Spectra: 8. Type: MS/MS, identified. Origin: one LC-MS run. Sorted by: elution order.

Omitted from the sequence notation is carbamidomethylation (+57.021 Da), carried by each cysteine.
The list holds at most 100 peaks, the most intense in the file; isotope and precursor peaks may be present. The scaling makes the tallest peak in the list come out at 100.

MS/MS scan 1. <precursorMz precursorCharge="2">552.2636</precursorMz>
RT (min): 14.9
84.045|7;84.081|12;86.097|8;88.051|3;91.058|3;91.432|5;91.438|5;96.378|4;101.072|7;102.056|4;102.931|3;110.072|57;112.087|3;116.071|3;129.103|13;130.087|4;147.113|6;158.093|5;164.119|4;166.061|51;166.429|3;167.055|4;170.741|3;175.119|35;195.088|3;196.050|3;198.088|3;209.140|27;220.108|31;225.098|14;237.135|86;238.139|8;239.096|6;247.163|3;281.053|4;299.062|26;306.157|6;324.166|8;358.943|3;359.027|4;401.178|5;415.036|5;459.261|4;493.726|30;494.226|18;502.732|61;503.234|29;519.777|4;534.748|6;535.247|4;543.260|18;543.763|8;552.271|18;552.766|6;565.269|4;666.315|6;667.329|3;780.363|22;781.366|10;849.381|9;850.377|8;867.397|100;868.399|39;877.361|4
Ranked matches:
* VHSNTFQDR	high
Fragment matches: 867.397 = y(7); 237.135 = b(2); 502.732 = y(8)++; 110.072 = imm(H); 868.399 = y(7) isotope; 175.119 = y(1); 493.726 = y(8)-H2O++; 503.234 = y(8)++ isotope; 209.140 = a(2); 780.363 = y(6); 494.226 = y(8)-H2O++ isotope; 543.260 = precursor-H2O++; 225.098 = HS internal; 781.366 = y(6) isotope; 849.381 = y(7)-H2O; 238.139 = b(2) isotope; 324.166 = b(3); 543.763 = precursor-H2O++ isotope; 850.377 = y(7)-H2O isotope; 84.045 = imm(Q-NH3); 101.072 = imm(Q); 666.315 = y(5); 306.157 = b(3)-H2O; 401.178 = y(3)-NH3; 158.093 = y(1)-NH3; 565.269 = y(4); 112.087 = imm(R-NH3)

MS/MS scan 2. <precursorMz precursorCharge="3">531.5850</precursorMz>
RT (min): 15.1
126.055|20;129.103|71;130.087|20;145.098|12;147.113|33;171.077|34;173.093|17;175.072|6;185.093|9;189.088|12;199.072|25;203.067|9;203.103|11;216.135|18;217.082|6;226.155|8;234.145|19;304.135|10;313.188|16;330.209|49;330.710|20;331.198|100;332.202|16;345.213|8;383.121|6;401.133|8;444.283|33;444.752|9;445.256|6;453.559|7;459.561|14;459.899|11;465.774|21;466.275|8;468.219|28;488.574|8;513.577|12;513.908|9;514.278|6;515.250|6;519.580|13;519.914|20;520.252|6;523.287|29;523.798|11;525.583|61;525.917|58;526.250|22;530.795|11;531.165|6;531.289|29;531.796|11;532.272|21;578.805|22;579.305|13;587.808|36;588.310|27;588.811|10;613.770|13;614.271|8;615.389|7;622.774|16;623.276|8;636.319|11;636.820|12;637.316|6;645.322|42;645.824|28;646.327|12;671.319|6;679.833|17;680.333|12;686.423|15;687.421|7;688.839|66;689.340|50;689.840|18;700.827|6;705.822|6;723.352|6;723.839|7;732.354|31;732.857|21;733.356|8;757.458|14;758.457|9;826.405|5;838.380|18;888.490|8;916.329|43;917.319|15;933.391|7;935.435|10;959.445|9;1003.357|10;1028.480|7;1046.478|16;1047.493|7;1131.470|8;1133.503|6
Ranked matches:
* ESSDEDRDSKLPSK	high
Fragment matches: 331.198 = y(3); 129.103 = y(1)-H2O; 688.839 = y(12)++; 525.583 = precursor-H2O+++; 525.917 = precursor-H2O+++ isotope; 689.340 = y(12)++ isotope; 330.209 = y(6)++; 916.329 = b(8)-H2O; 645.322 = y(11)++; 587.808 = y(10)++; 147.113 = y(1); 444.283 = y(4); 732.354 = y(13)++; 523.287 = y(9)++; 645.824 = y(11)++ isotope; 588.310 = y(10)++ isotope; 199.072 = b(2)-H2O; 526.250 = precursor-H2O+++ 2nd isotope; 578.805 = y(10)-H2O++; 465.774 = y(8)++; 732.857 = y(13)++ isotope; 130.087 = y(1)-NH3; 330.710 = y(6)++ isotope; 234.145 = y(2); 216.135 = y(2)-H2O; 689.840 = y(12)++ 2nd isotope; 679.833 = y(12)-H2O++; 313.188 = y(3)-H2O; 332.202 = y(3) isotope; 622.774 = b(11)-H2O++; 917.319 = b(8)-NH3; 459.561 = y(12)+++; 579.305 = y(10)-H2O++ isotope; 636.820 = y(11)-H2O++ isotope; 680.333 = y(12)-H2O++ isotope; 189.088 = a(2); 646.327 = y(11)++ 2nd isotope; 459.899 = y(12)+++ isotope; 636.319 = y(11)-H2O++; 588.811 = y(10)++ 2nd isotope; 1003.357 = b(9)-H2O; 185.093 = PS internal; 203.067 = SD internal; 401.133 = b(4)-H2O; 623.276 = b(11)-H2O++ isotope; 733.356 = y(13)++ 2nd isotope; 488.574 = y(13)+++; 466.275 = y(8)++ isotope; 723.839 = y(13)-NH3++; 217.082 = b(2); 637.316 = y(11)-H2O++ 2nd isotope; 723.352 = y(13)-H2O++; 514.278 = y(9)-H2O++; 175.072 = SS internal

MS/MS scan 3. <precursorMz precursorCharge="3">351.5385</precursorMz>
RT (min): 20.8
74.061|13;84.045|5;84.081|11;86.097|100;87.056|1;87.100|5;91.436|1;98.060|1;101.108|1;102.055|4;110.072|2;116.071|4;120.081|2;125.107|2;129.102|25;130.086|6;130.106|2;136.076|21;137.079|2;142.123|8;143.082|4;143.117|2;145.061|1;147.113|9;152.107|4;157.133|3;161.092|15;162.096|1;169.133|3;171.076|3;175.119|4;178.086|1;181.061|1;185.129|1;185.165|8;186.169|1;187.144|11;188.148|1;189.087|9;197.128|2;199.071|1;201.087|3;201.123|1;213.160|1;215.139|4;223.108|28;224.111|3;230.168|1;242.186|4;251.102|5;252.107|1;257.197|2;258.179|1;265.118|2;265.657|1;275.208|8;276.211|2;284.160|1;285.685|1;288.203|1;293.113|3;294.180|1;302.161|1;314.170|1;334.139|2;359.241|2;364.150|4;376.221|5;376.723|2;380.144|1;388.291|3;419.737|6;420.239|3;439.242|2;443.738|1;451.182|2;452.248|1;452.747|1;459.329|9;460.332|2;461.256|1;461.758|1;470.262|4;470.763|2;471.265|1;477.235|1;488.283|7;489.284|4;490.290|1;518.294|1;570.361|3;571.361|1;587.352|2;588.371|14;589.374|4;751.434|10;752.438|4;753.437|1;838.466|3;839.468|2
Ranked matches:
* LTSYEALKK	high
Fragment matches: 86.097 = imm(L/I); 223.108 = SY-CO internal; 129.102 = y(1)-H2O; 136.076 = imm(Y); 161.092 = TS-CO internal; 588.371 = y(5); 74.061 = y(1)++; 187.144 = a(2); 84.081 = imm(K-NH3); 751.434 = y(6); 147.113 = y(1); 459.329 = y(4); 189.087 = TS internal; 275.208 = y(2); 419.737 = y(7)++; 130.086 = y(1)-NH3; 87.100 = imm(L/I) isotope; 251.102 = SY internal; 84.045 = imm(E-H2O); 376.221 = y(6)++; 215.139 = b(2); 589.374 = y(5) isotope; 752.438 = y(6) isotope; 102.055 = imm(E); 242.186 = LK internal; 364.150 = YEA internal; 470.262 = y(8)++; 570.361 = y(5)-H2O; 838.466 = y(7); 224.111 = SY-CO internal isotope; 388.291 = y(3); 420.239 = y(7)++ isotope; 293.113 = YE internal; 157.133 = AL-CO internal; 171.076 = TS-H2O internal; 201.087 = EA internal; 460.332 = y(4) isotope; 265.118 = YE-CO internal; 376.723 = y(6)++ isotope; 197.128 = b(2)-H2O; 137.079 = imm(Y) isotope; 839.468 = y(7) isotope; 130.106 = y(1)-H2O isotope; 470.763 = y(8)++ isotope; 257.197 = y(2)-H2O; 451.182 = SYEA internal; 276.211 = y(2) isotope; 380.144 = SYE internal; 314.170 = EAL internal; 571.361 = y(5)-H2O isotope; 461.256 = y(8)-H2O++; 284.160 = b(3)-H2O; 185.129 = AL internal; 285.685 = y(5)-H2O++; 471.265 = y(8)++ 2nd isotope; 162.096 = TS-CO internal isotope; 188.148 = a(2) isotope; 477.235 = YEAL internal; 258.179 = y(2)-NH3; 252.107 = SY internal isotope; 753.437 = y(6) 2nd isotope; 461.758 = y(8)-H2O++ isotope; 230.168 = y(4)++; 101.108 = imm(K)

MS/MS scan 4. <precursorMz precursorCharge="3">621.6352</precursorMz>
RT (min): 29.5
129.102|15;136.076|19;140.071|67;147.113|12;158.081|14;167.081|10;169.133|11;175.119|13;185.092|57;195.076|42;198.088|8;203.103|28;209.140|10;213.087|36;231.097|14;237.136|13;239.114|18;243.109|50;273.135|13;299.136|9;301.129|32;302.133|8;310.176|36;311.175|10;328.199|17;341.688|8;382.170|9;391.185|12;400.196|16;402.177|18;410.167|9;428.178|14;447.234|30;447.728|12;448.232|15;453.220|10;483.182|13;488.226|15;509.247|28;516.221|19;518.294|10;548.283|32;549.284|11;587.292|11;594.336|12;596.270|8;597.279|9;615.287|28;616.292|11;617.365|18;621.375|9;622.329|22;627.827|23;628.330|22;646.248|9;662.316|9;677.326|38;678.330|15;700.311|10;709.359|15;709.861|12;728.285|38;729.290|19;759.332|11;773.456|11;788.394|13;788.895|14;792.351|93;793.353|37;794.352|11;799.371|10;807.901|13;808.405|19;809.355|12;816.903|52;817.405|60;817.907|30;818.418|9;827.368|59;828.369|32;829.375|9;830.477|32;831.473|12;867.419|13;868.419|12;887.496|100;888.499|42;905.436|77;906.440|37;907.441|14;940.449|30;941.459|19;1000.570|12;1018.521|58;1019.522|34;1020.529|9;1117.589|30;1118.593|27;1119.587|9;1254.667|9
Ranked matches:
* ETGGTYHVILDETHYK	high
Fragment matches: 792.351 = y(6); 905.436 = y(7); 817.405 = y(14)++ isotope; 827.368 = b(8)-H2O; 1018.521 = y(8); 816.903 = y(14)++; 677.326 = y(5); 906.440 = y(7) isotope; 793.353 = y(6) isotope; 310.176 = y(2); 213.087 = b(2)-H2O; 1019.522 = y(8) isotope; 828.369 = b(8)-H2O isotope; 548.283 = y(4); 301.129 = YH internal; 817.907 = y(14)++ 2nd isotope; 940.449 = b(9)-H2O; 447.234 = y(3); 1117.589 = y(9); 203.103 = a(2); 1118.593 = y(9) isotope; 627.827 = y(10)++; 628.330 = y(10)++ isotope; 136.076 = imm(Y); 941.459 = b(9)-H2O isotope; 808.405 = y(14)-H2O++ isotope; 239.114 = TH internal; 402.177 = TYH internal; 400.196 = YHV internal; 129.102 = y(1)-H2O; 678.330 = y(5) isotope; 709.359 = y(11)++; 428.178 = b(5)-H2O; 788.895 = y(13)++ isotope; 231.097 = b(2); 907.441 = y(7) 2nd isotope; 483.182 = DETH internal; 237.136 = HV internal; 807.901 = y(14)-H2O++; 788.394 = y(13)++; 273.135 = YH-CO internal; 709.861 = y(11)++ isotope; 147.113 = y(1); 549.284 = y(4) isotope; 794.352 = y(6) 2nd isotope; 209.140 = HV-CO internal; 453.220 = y(7)++; 1020.529 = y(8) 2nd isotope; 1119.587 = y(9) 2nd isotope; 829.375 = b(8)-H2O 2nd isotope; 302.133 = YH internal isotope
Probable co-eluting peptide: AGNLGGGVVTIER (2+), giving 175.119 = y(1); 243.109 = b(3); 518.294 = y(4); 617.365 = y(5); 773.456 = y(7); 830.477 = y(8); 887.496 = y(9)

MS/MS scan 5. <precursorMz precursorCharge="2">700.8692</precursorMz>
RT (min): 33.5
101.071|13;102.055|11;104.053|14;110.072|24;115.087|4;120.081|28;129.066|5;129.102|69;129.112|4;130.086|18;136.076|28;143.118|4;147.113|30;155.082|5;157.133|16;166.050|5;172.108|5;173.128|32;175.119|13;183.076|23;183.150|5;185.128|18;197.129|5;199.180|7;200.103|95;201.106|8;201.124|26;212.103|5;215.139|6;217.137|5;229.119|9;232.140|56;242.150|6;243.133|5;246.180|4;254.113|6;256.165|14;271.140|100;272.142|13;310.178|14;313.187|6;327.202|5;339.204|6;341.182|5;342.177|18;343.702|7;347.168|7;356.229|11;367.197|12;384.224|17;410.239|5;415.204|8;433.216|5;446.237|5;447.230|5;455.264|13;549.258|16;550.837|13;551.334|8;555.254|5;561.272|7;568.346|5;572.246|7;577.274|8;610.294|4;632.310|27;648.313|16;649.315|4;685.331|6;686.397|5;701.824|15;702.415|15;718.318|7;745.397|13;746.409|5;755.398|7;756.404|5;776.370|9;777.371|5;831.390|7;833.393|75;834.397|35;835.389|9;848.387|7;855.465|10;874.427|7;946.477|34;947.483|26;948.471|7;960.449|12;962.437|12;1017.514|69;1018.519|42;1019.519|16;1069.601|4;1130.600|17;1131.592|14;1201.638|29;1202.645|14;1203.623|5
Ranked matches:
* AQAIAIGQAMVDGR	high
Fragment matches: 271.140 = b(3); 200.103 = b(2); 833.393 = y(8); 1017.514 = y(10); 232.140 = y(2); 1018.519 = y(10) isotope; 834.397 = y(8) isotope; 946.477 = y(9); 1201.638 = y(12); 947.483 = y(9) isotope; 183.076 = b(2)-NH3; 185.128 = AI internal; 1130.600 = y(11); 384.224 = b(4); 648.313 = y(6); 157.133 = AI-CO internal; 1019.519 = y(10) 2nd isotope; 104.053 = imm(M); 1202.645 = y(12) isotope; 256.165 = AIA internal; 272.142 = b(3) isotope; 101.071 = imm(Q); 455.264 = b(5); 175.119 = y(1); 367.197 = b(4)-NH3; 356.229 = a(4); 776.370 = y(7); 577.274 = y(5); 201.106 = b(2) isotope; 347.168 = y(3); 313.187 = QAI internal; 242.150 = AIG internal; 254.113 = b(3)-NH3; 568.346 = b(6); 777.371 = y(7) isotope; 446.237 = y(4); 172.108 = a(2); 649.315 = y(6) isotope; 129.112 = imm(R)

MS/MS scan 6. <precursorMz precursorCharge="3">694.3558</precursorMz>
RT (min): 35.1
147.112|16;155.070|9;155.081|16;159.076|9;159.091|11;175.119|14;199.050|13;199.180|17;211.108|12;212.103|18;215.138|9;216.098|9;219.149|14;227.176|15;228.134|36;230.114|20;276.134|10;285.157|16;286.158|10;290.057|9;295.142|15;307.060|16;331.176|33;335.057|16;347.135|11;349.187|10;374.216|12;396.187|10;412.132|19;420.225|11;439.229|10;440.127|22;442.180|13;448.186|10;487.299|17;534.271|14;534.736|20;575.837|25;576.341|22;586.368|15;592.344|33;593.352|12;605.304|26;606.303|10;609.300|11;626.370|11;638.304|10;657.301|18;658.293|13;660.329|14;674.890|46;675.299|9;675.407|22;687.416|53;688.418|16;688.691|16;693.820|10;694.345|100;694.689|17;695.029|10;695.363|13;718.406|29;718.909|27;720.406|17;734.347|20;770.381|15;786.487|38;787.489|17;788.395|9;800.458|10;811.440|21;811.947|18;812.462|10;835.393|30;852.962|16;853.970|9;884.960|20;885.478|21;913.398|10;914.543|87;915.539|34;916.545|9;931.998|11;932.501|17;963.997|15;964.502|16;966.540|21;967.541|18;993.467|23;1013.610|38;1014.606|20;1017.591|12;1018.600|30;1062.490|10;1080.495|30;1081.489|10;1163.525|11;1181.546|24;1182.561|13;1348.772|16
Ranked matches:
* GPGTM[+15.9949]WSPTHVQVTVLQAR	high
Fragment matches: 914.543 = y(8); 687.416 = y(6); 674.890 = y(12)++; 786.487 = y(7); 1013.610 = y(9); 915.539 = y(8) isotope; 718.406 = y(13)++; 718.909 = y(13)++ isotope; 575.837 = y(10)++; 576.341 = y(10)++ isotope; 811.440 = y(14)++; 534.736 = b(10)++; 884.960 = y(15)++; 1014.606 = y(9) isotope; 811.947 = y(14)++ isotope; 212.103 = b(3); 932.501 = y(17)-CH4SO++ isotope; 487.299 = y(4); 787.489 = y(7) isotope; 852.962 = y(15)-CH4SO++; 964.502 = y(17)++ isotope; 155.081 = b(2); 688.691 = precursor-NH3+++; 1348.772 = y(12); 688.418 = y(6) isotope; 963.997 = y(17)++; 586.368 = y(5); 295.142 = b(4)-H2O; 175.119 = y(1); 442.180 = b(5)-H2O; 374.216 = y(3); 159.091 = imm(W); 931.998 = y(17)-CH4SO++; 396.187 = b(5)-CH4SO; 913.398 = b(9)-H2O; 916.545 = y(8) 2nd isotope

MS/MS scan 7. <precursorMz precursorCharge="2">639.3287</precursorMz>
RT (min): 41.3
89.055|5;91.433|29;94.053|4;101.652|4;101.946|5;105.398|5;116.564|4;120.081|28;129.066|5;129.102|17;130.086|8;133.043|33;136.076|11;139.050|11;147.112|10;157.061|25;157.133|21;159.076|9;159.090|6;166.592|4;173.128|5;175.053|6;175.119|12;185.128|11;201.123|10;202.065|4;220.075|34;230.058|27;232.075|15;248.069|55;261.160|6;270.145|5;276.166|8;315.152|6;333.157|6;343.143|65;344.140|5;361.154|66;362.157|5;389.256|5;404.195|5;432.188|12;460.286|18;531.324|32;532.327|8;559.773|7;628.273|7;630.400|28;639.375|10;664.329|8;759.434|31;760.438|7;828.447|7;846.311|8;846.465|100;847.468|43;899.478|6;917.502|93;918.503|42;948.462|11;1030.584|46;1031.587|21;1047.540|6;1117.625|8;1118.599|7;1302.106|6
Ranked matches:
* CSLASEVAALTR	high
Fragment matches: 846.465 = y(8); 917.502 = y(9); 361.154 = b(3); 343.143 = b(3)-H2O; 248.069 = b(2); 1030.584 = y(10); 847.468 = y(8) isotope; 918.503 = y(9) isotope; 220.075 = a(2); 133.043 = a(1); 531.324 = y(5); 759.434 = y(7); 230.058 = b(2)-H2O; 157.133 = LA-CO internal; 1031.587 = y(10) isotope; 460.286 = y(4); 432.188 = b(4); 175.119 = y(1); 185.128 = LA internal; 201.123 = SL internal; 159.076 = AS internal; 276.166 = y(2); 532.327 = y(5) isotope; 1117.625 = y(11); 828.447 = y(8)-H2O; 760.438 = y(7) isotope; 333.157 = a(3); 362.157 = b(3) isotope; 404.195 = a(4); 173.128 = SL-CO internal

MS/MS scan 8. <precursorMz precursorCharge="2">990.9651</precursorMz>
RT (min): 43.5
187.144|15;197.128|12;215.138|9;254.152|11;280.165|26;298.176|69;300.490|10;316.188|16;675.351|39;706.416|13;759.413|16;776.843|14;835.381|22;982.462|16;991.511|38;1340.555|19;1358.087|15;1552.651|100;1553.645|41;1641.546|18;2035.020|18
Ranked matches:
* ITTIPDGDWFCPACISK	fairly high
Fragment matches: 1552.651 = y(13); 298.176 = b(3)-H2O; 1553.645 = y(13) isotope; 675.351 = y(6); 835.381 = y(7); 1340.555 = y(11); 316.188 = b(3); 982.462 = y(8); 187.144 = a(2); 776.843 = y(13)++; 197.128 = b(2)-H2O; 215.138 = b(2)

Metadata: The sample was obtained from Mus musculus. Proximity labelling study identifying proteins near mitofusin 2: biotinylated proteins from mouse B16F10 melanoma cells stably expressing TurboID-MFN2 were enriched on streptavidin beads and analysed by proteomics. Experimental condition: strain: B16F10; material: cells; genotype: stable expression of TurboID-MFN2; extract: streptavidin pull-down of biotinylated proteins. Digest: trypsin. Mass spectrometer Q Exactive, fragmentation HCD.